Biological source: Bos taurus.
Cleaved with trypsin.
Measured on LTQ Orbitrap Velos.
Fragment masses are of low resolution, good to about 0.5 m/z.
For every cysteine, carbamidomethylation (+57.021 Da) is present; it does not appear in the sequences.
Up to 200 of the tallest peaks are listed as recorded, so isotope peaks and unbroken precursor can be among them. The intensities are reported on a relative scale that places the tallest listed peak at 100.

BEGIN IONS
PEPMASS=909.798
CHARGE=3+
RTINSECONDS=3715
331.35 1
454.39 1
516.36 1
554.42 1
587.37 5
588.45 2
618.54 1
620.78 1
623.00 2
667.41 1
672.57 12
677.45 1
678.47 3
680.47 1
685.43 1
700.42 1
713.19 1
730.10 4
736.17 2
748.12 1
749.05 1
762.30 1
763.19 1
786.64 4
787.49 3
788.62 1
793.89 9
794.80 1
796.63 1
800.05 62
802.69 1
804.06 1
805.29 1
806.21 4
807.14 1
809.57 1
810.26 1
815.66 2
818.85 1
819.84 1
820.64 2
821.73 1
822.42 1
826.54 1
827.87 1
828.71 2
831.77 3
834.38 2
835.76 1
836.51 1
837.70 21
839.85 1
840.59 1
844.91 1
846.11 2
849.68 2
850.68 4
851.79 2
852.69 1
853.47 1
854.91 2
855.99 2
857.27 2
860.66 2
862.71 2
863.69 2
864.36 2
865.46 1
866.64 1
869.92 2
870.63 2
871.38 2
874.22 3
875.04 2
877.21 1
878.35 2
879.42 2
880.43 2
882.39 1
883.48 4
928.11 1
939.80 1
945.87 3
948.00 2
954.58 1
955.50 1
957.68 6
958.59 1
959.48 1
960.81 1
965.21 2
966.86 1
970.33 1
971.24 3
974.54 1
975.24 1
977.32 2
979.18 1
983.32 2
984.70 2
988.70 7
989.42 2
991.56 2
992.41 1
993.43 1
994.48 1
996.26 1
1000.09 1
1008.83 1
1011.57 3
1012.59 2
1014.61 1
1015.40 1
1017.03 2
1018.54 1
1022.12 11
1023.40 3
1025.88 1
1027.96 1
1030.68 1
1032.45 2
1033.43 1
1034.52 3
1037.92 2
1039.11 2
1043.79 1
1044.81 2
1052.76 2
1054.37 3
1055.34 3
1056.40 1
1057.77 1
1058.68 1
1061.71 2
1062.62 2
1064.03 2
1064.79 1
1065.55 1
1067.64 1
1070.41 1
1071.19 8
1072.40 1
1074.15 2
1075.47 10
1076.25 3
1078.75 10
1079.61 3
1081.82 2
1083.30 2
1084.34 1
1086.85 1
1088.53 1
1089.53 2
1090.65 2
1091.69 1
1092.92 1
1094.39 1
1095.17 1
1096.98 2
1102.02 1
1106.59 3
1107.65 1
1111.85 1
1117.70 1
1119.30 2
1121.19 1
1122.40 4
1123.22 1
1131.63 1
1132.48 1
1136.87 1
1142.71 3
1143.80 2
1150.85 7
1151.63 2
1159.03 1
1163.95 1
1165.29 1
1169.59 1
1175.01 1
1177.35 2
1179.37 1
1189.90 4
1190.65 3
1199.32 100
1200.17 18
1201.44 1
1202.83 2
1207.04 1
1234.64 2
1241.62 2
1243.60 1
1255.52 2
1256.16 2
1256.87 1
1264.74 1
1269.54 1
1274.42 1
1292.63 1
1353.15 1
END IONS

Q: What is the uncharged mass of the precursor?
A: With 1.00728 as the proton mass, (m/z − 1.00728) × 3 = 2726.372 Da.

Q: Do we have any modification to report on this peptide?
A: None to report.

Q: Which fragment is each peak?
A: 587.37 is y6 | 672.57 is y13(2+) | 730.10 is y14(2+) | 786.64 is y15(2+) | 850.68 is y16(2+) | 957.68 is y18(2+) | 1022.12 is y19(2+) | 1078.75 is y20(2+) | 1150.85 is y22(2+) | 1199.32 is y23(2+) | 800.05 is y23(3+) | 837.70 is y24(3+) | 1071.19 is b20(2+) | 1106.59 is b21(2+) | 793.89 is y23-18(3+) | 588.45 is y6 M+1

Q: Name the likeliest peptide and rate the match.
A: GCLPGSLETLQLDVRDADSIAAAQAR
Est. probability: 0.99

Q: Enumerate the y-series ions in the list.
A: y6, y13, y14, y15, y16, y18, y19, y20, y22, y23 and y24.

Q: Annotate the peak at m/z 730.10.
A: The peak at m/z 730.10 is the ion y14(2+), which here means the last 14 residues (DVRDADSIAAAQAR), charge 2+.

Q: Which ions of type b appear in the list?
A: b20 and b21.